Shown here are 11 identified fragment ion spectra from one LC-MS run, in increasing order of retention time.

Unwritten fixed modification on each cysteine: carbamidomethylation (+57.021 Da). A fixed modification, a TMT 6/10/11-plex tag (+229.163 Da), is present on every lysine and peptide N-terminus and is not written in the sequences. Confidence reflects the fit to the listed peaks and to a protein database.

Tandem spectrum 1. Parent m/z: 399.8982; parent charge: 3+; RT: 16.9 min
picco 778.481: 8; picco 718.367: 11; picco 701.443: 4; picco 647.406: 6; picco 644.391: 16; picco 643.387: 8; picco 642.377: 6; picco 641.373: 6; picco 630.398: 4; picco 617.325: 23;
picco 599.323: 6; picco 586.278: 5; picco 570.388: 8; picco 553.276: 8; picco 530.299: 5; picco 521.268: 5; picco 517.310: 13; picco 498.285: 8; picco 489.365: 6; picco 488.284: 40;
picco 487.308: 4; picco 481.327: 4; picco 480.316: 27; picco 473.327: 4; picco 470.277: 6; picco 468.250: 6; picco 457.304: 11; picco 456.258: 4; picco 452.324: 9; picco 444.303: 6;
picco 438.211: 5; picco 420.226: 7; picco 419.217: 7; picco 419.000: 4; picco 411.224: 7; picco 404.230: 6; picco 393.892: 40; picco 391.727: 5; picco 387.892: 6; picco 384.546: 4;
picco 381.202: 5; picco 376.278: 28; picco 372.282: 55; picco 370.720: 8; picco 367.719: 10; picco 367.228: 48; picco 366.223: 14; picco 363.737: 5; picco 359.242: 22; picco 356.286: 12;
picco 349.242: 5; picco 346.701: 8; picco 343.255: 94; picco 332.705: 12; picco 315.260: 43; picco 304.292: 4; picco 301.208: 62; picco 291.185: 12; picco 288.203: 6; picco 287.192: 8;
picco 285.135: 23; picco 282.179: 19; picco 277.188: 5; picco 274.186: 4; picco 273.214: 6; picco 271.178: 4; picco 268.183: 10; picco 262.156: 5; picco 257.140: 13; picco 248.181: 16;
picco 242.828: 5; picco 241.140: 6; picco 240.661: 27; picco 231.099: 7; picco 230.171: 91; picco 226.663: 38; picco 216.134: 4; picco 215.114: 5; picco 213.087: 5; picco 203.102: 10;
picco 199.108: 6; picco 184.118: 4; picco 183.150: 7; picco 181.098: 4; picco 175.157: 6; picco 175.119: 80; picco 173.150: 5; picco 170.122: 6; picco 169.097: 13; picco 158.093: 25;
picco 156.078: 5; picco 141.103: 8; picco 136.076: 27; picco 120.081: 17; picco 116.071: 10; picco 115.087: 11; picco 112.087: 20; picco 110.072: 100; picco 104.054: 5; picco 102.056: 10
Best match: LHTEEAIR (0.99)
Error: +1.0 ppm
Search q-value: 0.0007
From protein: Myosin light chain kinase, smooth muscle (Mylk, D3ZFU9)
Species: Rattus norvegicus
Order not fixed by the main ion series: none
Peak annotations:
imm. E: 102.056
imm. H: 110.072
imm. R-NH3: 112.087
y1-NH3: 158.093
y1: 175.119
internal-TE-CO: 203.102
internal-TE-H2O: 213.087
cleaved tag: 230.171
internal-TE: 231.099
b2++: 240.661
y2-NH3: 271.178
b3-H2O++: 282.179
y2: 288.203
b3++: 291.185
a1: 315.260
b1: 343.255
b4-H2O++: 346.701
y3: 359.242
precursor-H2O+++: 393.892
b5-H2O++: 411.224
y7-H2O++: 419.217
b5++: 420.226
a2: 452.324
y4-H2O: 470.277
b2: 480.316
y4: 488.284
y5: 617.325

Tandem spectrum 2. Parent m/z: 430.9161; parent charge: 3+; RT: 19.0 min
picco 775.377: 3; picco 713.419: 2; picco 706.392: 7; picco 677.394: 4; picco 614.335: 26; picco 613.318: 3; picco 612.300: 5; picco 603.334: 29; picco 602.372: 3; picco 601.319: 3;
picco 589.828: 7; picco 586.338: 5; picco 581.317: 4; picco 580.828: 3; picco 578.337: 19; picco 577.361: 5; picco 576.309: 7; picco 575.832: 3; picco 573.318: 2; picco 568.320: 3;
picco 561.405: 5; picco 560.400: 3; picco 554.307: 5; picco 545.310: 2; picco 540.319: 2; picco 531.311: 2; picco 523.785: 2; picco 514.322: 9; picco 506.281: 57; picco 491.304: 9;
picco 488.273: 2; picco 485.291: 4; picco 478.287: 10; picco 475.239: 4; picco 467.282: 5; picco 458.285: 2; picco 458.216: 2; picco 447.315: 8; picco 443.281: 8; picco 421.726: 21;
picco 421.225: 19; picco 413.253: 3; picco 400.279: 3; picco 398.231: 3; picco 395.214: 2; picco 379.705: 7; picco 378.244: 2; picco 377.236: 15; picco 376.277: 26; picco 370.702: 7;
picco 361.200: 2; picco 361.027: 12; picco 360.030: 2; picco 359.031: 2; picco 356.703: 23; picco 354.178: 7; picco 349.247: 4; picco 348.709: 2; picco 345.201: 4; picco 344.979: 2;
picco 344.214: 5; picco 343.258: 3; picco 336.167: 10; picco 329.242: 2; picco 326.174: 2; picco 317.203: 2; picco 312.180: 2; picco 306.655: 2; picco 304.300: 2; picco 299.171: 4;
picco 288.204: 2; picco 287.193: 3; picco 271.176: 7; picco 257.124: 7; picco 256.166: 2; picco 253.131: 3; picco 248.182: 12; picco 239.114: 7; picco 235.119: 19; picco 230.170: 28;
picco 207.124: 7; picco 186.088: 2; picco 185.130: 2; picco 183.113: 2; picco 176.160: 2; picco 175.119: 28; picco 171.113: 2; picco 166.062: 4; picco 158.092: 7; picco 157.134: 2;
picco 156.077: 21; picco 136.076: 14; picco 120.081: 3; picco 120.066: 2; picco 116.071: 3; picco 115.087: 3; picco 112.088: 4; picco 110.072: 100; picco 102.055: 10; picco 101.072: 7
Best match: GPTEVSDK (0.90)
Error: +2.5 ppm
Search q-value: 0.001
From protein: UPF0729 protein C18orf32 homolog (B1WC88)
Species: Rattus norvegicus
Order not fixed by the main ion series: P2-T3
Peak annotations:
imm. E: 102.055
cleaved tag: 230.170
b1: 287.193
y1: 376.277
y5-NH3++: 395.214
b3-H2O: 467.282
b3: 485.291
y2: 491.304
y3: 578.337
a4: 586.338
b4: 614.335

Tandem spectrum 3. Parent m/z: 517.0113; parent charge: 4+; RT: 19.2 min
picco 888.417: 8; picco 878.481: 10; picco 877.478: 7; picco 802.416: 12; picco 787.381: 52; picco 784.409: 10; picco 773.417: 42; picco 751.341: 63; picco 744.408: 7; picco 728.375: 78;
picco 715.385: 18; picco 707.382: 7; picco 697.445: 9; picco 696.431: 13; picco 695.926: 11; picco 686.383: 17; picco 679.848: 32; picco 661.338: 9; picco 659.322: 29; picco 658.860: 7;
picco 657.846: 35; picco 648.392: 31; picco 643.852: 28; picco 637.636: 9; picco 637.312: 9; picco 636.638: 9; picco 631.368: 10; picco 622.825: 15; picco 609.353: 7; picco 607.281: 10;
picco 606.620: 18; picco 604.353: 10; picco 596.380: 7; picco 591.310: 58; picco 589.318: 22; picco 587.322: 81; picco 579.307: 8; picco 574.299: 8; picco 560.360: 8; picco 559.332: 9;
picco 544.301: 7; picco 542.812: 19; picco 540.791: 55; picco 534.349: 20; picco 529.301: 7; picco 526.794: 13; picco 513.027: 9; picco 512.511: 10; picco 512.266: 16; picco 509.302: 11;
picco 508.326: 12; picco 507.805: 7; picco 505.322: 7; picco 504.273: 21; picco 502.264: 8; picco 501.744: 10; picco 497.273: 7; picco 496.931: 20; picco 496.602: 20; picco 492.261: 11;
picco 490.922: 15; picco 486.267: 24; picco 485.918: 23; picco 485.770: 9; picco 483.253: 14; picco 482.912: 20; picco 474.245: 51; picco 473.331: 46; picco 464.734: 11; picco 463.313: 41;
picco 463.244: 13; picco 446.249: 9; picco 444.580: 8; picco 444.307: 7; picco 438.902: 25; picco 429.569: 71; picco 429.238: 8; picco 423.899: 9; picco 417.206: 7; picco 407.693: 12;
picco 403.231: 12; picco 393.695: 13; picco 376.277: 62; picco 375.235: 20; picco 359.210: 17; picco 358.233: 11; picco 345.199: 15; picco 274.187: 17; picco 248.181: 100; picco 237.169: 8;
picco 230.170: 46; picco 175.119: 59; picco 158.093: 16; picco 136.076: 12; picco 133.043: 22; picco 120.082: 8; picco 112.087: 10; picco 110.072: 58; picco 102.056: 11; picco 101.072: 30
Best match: DEVITCQPGDSEEK (0.90)
Error: +3.6 ppm
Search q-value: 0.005
From protein: FRY microtubule binding protein (Fry, A0A096MKB4)
Species: Rattus norvegicus
Order not fixed by the main ion series: V3-E12
Peak annotations:
imm. Q: 101.072
imm. E: 102.056
imm. C(cam): 133.043
cleaved tag: 230.170
b1: 345.199
y1: 376.277
a2: 446.249
b2: 474.245
y2: 505.322
precursor-H2O++++: 512.511

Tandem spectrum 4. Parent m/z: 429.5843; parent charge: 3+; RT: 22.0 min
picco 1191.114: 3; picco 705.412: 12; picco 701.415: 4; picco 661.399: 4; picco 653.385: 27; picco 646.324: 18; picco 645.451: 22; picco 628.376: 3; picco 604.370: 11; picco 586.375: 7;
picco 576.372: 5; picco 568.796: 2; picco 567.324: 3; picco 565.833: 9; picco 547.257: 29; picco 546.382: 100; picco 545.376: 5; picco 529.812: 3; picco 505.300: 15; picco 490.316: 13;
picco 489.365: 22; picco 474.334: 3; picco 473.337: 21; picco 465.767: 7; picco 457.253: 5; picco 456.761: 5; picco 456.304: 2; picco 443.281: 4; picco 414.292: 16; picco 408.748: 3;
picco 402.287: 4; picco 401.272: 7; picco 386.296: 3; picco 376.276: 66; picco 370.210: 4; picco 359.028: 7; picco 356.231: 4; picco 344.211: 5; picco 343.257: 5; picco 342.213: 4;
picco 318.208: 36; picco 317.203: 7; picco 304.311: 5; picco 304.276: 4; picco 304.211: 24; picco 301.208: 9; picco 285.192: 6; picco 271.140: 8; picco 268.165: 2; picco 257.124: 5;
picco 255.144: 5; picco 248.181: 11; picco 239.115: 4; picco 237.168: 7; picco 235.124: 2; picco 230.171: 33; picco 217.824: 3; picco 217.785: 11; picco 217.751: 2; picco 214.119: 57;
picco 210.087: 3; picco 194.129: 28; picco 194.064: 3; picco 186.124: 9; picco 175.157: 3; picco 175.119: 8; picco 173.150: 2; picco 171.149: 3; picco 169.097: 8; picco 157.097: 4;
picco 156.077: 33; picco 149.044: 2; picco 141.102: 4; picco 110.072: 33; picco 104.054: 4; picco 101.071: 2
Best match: SDDVPAPK (0.95)
Error: +2.1 ppm
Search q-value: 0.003
From protein: Fibronectin (Fn1, P04937)
Species: Rattus norvegicus
Order not fixed by the main ion series: P5-A6
Peak annotations:
cleaved tag: 230.171
y2++: 237.168
b1: 317.203
y1: 376.276
y2-NH3: 456.304
b3: 547.257
b4: 646.324

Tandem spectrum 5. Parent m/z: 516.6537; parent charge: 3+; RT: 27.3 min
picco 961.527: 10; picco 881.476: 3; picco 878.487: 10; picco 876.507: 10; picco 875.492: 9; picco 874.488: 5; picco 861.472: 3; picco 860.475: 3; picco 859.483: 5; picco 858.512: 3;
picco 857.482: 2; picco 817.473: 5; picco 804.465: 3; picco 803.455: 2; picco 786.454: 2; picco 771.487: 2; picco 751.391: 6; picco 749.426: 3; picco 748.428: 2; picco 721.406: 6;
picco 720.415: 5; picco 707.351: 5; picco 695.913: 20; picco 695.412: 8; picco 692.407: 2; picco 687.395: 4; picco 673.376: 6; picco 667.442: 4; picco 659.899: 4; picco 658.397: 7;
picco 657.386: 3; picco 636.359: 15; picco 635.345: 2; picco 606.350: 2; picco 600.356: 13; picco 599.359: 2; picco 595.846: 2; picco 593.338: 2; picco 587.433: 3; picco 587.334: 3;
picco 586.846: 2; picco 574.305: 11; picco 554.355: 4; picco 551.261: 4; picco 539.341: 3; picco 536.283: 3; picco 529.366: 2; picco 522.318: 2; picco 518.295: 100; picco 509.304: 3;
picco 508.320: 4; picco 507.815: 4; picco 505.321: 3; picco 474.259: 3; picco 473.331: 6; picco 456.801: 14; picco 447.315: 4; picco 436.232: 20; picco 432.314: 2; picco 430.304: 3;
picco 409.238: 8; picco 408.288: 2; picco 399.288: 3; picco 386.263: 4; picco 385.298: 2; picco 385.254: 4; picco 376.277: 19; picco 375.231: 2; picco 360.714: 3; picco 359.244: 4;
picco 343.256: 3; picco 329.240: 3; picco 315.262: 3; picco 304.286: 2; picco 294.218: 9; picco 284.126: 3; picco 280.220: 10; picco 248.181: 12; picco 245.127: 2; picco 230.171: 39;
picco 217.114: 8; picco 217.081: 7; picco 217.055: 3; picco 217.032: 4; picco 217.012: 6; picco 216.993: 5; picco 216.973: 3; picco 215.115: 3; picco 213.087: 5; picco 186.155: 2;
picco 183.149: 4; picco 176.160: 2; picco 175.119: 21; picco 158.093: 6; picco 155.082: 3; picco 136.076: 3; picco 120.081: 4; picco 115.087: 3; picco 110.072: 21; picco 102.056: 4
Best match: KPIDMEK (0.90)
Error: +2.0 ppm
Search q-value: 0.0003
Order not fixed by the main ion series: P2-I3
Peak annotations:
imm. E: 102.056
cleaved tag: 230.171
b1++: 294.218
y1: 376.277
b3++: 399.288
b4++: 456.801
y2: 505.321
b5++: 522.318
b6++: 586.846
b1: 587.433
y3: 636.359
y4: 751.391
y6: 961.527

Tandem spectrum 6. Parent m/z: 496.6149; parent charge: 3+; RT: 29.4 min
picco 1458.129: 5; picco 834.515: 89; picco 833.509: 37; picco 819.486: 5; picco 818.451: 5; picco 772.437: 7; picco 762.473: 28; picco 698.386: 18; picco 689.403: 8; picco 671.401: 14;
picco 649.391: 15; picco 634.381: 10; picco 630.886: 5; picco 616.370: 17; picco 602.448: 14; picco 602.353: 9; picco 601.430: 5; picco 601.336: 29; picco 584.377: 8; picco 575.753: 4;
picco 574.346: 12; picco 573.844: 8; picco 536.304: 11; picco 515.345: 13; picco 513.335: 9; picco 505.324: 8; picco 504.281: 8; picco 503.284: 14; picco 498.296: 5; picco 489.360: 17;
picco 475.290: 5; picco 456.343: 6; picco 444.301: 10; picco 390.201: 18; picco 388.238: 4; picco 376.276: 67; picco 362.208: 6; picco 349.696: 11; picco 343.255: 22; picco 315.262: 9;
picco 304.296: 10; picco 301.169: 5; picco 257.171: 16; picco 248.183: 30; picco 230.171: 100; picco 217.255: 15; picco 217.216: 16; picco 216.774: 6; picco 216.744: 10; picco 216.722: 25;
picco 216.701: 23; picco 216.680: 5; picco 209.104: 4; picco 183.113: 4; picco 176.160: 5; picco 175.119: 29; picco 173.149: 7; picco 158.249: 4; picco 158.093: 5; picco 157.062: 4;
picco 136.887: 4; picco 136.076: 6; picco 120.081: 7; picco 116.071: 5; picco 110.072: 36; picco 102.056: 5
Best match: LTASSTPPTLDR (0.99)
Error: +2.3 ppm
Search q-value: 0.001
From protein: Exportin-4 (Xpo4, A0ABK0LER7)
Species: Rattus norvegicus
Order not fixed by the main ion series: T9-D11
Peak annotations:
y1-NH3: 158.093
y1: 175.119
cleaved tag: 230.171
y5++: 301.169
a1: 315.262
b1: 343.255
y6++: 349.696
b2: 444.301
y4: 504.281
b3: 515.345
y5: 601.336
b5-H2O: 671.401
b5: 689.403
y6: 698.386
b6-H2O: 772.437

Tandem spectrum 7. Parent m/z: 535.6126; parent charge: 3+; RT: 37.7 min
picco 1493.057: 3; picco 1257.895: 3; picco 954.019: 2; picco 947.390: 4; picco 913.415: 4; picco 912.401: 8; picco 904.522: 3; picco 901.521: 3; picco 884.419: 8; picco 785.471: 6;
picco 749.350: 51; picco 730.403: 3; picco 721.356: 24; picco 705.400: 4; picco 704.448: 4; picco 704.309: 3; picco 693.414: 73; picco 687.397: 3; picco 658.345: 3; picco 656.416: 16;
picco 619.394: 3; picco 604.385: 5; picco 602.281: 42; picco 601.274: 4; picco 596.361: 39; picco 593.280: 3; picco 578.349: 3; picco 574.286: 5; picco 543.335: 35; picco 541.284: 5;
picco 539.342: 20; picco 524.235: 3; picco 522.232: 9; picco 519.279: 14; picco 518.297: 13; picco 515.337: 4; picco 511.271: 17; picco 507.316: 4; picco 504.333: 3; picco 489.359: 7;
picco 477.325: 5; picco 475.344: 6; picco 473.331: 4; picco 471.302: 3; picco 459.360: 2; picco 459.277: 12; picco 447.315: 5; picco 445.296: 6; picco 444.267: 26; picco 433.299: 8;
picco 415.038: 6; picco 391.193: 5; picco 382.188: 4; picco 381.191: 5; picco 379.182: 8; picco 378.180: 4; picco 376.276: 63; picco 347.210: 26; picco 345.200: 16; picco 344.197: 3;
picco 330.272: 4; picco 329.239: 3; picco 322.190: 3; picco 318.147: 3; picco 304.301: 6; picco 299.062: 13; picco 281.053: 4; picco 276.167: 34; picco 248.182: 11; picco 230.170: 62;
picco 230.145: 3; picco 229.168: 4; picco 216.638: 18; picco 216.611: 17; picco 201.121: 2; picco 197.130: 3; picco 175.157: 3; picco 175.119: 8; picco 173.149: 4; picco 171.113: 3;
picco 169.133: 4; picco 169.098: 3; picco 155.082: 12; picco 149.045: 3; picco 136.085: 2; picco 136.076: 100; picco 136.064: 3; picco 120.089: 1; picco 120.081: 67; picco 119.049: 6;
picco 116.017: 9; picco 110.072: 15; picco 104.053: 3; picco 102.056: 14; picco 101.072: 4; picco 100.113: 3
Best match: DPCFYPGYK (0.99)
Error: +3.1 ppm
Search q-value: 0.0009
From protein: Ectonucleoside triphosphate diphosphohydrolase 1 (Entpd1, P97687)
Species: Rattus norvegicus
Order not fixed by the main ion series: P2-C3
Peak annotations:
imm. F: 120.081
imm. Y: 136.076
internal-PG: 155.082
cleaved tag: 230.170
internal-YPG: 318.147
b1: 345.200
y4++: 347.210
y1: 376.276
y2: 539.342
a3: 574.286
y3-H2O: 578.349
y3: 596.361
b3: 602.281
y4: 693.414
a4: 721.356
b4: 749.350

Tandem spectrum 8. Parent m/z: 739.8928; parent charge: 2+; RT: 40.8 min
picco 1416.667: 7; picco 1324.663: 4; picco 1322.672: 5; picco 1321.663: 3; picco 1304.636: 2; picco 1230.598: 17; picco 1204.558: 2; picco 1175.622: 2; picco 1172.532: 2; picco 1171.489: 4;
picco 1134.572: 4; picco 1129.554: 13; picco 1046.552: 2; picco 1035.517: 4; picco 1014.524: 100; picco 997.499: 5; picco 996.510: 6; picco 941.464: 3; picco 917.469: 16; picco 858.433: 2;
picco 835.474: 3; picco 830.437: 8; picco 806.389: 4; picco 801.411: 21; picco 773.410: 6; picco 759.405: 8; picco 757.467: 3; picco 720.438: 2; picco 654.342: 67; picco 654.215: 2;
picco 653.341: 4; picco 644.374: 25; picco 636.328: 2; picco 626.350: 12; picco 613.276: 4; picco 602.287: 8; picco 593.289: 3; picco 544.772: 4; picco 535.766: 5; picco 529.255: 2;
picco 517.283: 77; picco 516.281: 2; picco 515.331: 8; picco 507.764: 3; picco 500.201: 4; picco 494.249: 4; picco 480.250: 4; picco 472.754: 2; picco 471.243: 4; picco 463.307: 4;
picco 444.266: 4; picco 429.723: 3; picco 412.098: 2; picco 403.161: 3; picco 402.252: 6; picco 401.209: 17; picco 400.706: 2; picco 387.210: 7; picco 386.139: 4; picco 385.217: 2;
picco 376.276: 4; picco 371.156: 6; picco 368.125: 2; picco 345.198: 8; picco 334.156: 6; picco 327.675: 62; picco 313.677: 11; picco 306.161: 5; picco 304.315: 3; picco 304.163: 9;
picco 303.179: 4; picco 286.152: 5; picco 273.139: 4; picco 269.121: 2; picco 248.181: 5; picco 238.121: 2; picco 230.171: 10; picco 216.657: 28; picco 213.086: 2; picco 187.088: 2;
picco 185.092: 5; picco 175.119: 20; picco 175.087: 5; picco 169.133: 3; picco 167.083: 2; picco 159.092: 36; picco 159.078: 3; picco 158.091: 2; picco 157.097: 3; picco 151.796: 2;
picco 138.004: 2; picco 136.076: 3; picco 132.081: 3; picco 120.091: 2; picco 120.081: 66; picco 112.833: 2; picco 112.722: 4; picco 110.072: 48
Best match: DVTVLSMAEER (0.90)
Error: +4.1 ppm
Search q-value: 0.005
Order not fixed by the main ion series: T3-L5, S6-E9
Peak annotations:
y1-NH3: 158.091
y1: 175.119
cleaved tag: 230.171
y2-H2O: 286.152
y2: 304.163
b1: 345.198
b2: 444.266
b5: 757.467
y9: 1035.517
b9: 1175.622
Further peaks fit a co-eluting peptide: TADHFWTDPSADELVQR, 3+, precursor 739.70. Ions: y2 303.179, b2 402.252, y4 515.331, b3 517.283, y5 644.374, b4 654.342, y6 759.405, b5 801.411, y7 830.437, y8 917.469, y9 1014.524, y10 1129.554, y11 1230.598

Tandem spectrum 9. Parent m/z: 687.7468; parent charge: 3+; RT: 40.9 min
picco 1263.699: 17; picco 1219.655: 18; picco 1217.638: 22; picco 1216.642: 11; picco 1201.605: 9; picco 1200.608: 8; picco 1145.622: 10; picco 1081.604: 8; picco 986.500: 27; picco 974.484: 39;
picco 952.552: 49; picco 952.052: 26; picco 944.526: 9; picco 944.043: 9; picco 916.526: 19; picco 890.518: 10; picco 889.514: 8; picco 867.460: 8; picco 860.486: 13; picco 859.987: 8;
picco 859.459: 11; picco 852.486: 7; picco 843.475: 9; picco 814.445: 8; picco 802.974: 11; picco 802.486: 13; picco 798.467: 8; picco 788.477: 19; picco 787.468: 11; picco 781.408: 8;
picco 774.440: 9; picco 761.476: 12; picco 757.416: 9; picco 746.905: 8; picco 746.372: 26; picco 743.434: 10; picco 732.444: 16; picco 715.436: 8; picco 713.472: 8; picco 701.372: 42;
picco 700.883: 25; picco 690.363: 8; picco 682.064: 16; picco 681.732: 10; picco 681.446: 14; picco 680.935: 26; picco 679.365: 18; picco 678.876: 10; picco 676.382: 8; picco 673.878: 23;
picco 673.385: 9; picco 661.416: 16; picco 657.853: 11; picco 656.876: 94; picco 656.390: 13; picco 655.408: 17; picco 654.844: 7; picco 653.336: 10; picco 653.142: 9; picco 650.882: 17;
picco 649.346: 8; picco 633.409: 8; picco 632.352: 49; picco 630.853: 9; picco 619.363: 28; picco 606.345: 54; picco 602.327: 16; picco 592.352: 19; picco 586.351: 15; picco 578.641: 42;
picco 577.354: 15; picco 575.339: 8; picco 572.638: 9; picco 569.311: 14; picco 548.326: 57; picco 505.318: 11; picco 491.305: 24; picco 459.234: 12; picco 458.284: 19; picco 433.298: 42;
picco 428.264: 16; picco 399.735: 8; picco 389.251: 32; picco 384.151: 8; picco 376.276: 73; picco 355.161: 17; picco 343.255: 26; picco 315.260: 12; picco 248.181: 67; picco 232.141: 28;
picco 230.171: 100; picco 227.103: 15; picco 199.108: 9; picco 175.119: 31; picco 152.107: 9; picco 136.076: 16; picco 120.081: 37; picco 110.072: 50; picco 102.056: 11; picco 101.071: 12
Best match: LDQDKIEALSNK (0.98)
Error: +4.8 ppm
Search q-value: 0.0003
From protein: TNF receptor-associated factor (Traf2, B5DFH7)
Species: Rattus norvegicus
Order not fixed by the main ion series: K5-I6, A8-L9, S10-N11
Peak annotations:
imm. Q: 101.071
imm. E: 102.056
cleaved tag: 230.171
a1: 315.260
b1: 343.255
y1: 376.276
b2: 458.284
b3-NH3: 569.311
y3: 577.354
b3: 586.351
b7++: 650.882
y8++: 680.935
precursor-H2O+++: 681.732
precursor-NH3+++: 682.064
b4: 701.372
y5: 761.476
y10++: 802.486
b11++: 843.475
y11++: 859.987
y11++ M+1: 860.486
y6: 890.518

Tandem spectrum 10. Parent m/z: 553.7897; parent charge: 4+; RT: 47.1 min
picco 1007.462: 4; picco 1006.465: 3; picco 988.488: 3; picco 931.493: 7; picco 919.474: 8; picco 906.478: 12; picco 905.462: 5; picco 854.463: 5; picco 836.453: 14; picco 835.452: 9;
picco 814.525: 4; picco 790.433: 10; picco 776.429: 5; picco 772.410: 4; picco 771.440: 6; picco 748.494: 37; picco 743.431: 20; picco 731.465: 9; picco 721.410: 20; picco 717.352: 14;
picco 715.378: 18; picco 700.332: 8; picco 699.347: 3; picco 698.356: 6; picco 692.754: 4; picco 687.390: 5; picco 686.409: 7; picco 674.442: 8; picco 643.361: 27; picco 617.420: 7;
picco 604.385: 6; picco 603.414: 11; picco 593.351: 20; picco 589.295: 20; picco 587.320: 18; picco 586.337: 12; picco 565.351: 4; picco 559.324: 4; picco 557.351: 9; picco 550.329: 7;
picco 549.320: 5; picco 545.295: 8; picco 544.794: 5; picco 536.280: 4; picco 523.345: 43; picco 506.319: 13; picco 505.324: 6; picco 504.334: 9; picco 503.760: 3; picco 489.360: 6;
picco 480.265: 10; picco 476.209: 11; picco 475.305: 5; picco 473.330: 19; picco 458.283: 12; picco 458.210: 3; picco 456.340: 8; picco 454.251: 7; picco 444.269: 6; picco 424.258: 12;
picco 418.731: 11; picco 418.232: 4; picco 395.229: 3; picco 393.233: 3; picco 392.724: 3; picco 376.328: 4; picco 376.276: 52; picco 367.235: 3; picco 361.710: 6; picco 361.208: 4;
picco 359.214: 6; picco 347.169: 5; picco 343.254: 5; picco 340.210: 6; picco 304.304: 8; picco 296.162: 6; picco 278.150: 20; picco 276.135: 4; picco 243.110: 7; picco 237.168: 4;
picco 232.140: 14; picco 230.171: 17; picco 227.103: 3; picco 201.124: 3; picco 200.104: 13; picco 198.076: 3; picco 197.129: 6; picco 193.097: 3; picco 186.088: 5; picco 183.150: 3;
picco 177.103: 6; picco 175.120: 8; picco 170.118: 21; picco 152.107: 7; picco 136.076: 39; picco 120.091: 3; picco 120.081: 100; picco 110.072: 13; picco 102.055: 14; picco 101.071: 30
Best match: EVQGFESSTFQGYFK (0.99)
Error: +1.9 ppm
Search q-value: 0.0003
From protein: Gelsolin (Gsn, Q68FP1)
Species: Rattus norvegicus
Order not fixed by the main ion series: S7-Q11
Peak annotations:
imm. Q: 101.071
imm. E: 102.055
imm. F: 120.081
imm. Y: 136.076
cleaved tag: 230.171
b1: 359.214
y1: 376.276
b2: 458.283
y2-NH3: 506.319
y2: 523.345
b3: 586.337
b4: 643.361
y3: 686.409
y4: 743.431
b5: 790.433
y5-NH3: 854.463
b6: 919.474
b7-H2O: 988.488

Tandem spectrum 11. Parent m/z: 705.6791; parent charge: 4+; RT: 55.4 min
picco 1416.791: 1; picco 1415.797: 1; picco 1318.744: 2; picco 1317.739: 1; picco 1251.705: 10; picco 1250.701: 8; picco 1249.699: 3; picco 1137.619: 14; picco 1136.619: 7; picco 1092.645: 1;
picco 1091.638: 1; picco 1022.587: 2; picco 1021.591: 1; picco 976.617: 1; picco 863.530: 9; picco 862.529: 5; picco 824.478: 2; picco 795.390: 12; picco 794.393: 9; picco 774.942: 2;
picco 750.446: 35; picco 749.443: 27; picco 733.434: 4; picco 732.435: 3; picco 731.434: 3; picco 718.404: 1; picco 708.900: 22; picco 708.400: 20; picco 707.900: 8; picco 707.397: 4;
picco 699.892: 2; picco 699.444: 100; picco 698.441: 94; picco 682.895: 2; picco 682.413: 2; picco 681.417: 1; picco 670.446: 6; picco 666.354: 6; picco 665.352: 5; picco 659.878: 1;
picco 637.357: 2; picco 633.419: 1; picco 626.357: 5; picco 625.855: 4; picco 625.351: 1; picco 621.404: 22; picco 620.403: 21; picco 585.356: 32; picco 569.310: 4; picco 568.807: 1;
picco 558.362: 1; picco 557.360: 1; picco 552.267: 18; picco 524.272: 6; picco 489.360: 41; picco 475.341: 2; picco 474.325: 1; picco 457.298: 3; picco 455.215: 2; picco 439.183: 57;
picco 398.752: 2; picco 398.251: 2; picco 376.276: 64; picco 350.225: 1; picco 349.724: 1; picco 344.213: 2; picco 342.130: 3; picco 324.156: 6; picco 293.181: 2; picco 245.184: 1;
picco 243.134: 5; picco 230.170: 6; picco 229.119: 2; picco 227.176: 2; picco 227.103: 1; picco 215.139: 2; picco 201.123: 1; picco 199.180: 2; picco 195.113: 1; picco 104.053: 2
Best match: YKGESVQNALVLAELLSAVK (0.90)
Error: +3.4 ppm
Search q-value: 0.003
From protein: Transmembrane protein 87A (Predicted) (Tmem87a, A6HPI7)
Species: Rattus norvegicus
Order not fixed by the main ion series: Y1-Q7, L12-L16, S17-A18
Peak annotations:
cleaved tag: 230.170
y1: 376.276
y2: 475.341
b7++: 625.855
b7++ M+1: 626.357
y4: 633.419
b8++: 682.895
b9++: 718.404
b10++: 774.942
b11++: 824.478
b7: 1250.701
b7 M+1: 1251.705
Further peaks fit a co-eluting peptide: NLQIPPEDLIEMLK, 3+, precursor 704.41. Ions: b2 457.298, y2 489.360, b3 585.356, y3 620.403, b4 698.441, y4 749.443, y5 862.529, b7 1021.591, b8 1136.619, b9 1249.699

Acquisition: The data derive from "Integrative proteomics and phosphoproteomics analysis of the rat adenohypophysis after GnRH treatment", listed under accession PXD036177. The sample is from Rattus norvegicus. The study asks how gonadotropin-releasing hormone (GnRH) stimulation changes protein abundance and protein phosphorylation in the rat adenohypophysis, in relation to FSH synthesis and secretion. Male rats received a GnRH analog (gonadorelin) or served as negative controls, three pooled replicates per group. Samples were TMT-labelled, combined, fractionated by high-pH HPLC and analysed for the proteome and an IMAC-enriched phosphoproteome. Sample details: material: adenohypophysis; multiplexed conditions: negative control and GnRH (gonadorelin) treated. Peptides were produced with trypsin as the protease. Instrument: Q Exactive HF (fragmentation by HCD).